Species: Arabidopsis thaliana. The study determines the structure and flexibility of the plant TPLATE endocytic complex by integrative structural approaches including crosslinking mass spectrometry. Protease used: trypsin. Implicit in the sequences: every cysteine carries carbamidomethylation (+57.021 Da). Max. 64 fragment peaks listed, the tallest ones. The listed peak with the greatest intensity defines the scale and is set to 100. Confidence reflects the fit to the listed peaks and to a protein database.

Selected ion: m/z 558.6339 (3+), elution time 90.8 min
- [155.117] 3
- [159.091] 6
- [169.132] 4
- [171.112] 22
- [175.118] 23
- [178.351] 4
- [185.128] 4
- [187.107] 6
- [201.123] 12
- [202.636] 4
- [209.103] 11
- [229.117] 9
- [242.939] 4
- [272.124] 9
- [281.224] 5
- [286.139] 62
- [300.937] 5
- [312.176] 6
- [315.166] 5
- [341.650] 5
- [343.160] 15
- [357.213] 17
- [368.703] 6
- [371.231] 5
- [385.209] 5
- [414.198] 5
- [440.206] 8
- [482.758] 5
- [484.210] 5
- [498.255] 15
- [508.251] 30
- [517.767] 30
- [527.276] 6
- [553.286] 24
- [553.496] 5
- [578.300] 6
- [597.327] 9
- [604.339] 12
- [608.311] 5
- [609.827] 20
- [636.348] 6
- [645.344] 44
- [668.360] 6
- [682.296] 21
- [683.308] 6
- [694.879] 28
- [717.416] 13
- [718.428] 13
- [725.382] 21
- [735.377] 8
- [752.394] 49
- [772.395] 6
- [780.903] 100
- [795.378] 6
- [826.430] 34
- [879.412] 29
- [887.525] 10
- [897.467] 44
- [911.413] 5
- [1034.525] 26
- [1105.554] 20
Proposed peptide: LGDVAIAHATGAVWHR [very high, 99%]
Calculated monoisotopic mass: 1672.8798 Da | Error: +0.1 ppm | Explained intensity: 70% | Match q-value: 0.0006 | Precursor neutral mass: 1672.880 Da | Specificity: one end was not made by the enzyme | Order taken from the database: none
Peak assignments:
mz,ion
159.091,imm. W
171.112,b2
175.118,y1
185.128,int(AI)
209.103,int(AH)
272.124,int(GDV)
286.139,b3
312.176,y2
343.160,int(GDVA)
357.213,a4
385.209,b4
498.255,y3
517.767,y9++
553.286,y10++
597.327,y4
609.827,y11++
645.344,y12++
668.360,y5
694.879,y13++
725.382,y6
752.394,y14++
772.395,y15-NH3++
780.903,y15++
826.430,y7
897.467,y8
1034.525,y9
1105.554,y10